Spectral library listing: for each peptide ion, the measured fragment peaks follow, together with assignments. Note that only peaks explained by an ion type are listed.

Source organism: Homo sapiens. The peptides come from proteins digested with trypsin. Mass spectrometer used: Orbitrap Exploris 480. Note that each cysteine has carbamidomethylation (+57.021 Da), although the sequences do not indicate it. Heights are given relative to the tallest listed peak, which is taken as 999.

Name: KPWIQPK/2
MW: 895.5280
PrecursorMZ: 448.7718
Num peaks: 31
101.07 85 imm Q
101.11 157 a1
129.10 668 y1-H2O
130.09 33 y1-NH3
147.11 130 y1
159.09 54 imm W
208.14 41 b2-H2O
209.13 77 b2-NH3
226.15 284 b2
242.15 38 IQ internal
244.16 630 y2
256.14 168 PW-CO internal
272.18 80 WI-CO internal
284.14 425 PW internal
300.17 70 WI internal
354.21 154 y3-H2O
355.20 219 y3-NH3
372.22 118 y3
384.72 538 y6++
397.22 206 PWI internal
428.23 96 WIQ internal
439.77 110 p-H2O++
440.26 160 p-NH3++
485.31 251 y4
525.28 355 PWIQ internal
635.37 41 b5-H2O
636.35 83 b5-NH3
653.38 135 b5
671.39 449 y5
751.41 47 y6-NH3
768.44 999 y6
Assignment confidence: confident, 99%

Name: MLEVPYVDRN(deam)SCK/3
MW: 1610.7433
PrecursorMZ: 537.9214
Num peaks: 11
104.05 531 imm M
129.10 578 y1-H2O
136.08 143 imm Y
147.11 253 y1
217.14 834 a2
245.13 215 b2
374.17 158 b3
570.26 999 y9++
879.39 238 y7
1042.46 235 y8
1139.51 464 y9
Assignment confidence: fairly confident, 95%